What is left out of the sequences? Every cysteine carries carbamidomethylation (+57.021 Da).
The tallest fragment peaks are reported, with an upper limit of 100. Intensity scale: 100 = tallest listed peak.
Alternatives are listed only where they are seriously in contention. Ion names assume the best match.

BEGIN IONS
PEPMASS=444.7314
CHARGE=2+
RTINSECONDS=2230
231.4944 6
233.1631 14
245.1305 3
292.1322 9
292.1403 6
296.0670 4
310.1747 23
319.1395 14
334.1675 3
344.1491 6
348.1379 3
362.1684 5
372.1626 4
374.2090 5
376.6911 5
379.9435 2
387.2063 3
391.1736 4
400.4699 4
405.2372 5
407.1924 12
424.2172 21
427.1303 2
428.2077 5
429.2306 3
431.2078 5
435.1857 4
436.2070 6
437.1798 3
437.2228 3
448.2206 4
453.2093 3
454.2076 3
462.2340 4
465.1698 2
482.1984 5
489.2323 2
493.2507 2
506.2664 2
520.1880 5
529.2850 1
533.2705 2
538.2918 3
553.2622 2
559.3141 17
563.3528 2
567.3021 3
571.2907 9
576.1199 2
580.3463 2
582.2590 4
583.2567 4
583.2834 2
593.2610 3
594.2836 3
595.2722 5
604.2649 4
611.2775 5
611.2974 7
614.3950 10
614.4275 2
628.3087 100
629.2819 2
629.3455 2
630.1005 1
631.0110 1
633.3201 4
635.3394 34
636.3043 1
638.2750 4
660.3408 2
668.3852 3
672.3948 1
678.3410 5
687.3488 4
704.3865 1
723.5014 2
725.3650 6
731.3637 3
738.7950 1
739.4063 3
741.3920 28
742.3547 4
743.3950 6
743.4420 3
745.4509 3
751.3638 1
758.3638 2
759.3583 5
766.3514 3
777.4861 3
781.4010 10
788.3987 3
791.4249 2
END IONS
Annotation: {"741.3920": "y6", "628.3087": "b5", "742.3547": "b6 +N", "611.2775": "b5-NH3", "233.1631": "a2", "482.1984": "int(E(-h2o)QQN)"}
Shortlist:
#1 FLE(-h2o)QQNK (0.55)
Measured neutral mass: 887.448 Da

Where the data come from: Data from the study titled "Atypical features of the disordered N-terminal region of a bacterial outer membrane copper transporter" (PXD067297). Organism of origin: Caulobacter vibrioides NA1000. Experimental condition: strain: NA1000; medium: PYE. Protease for the digest: trypsin. Note that the instrument was timsTOF Pro.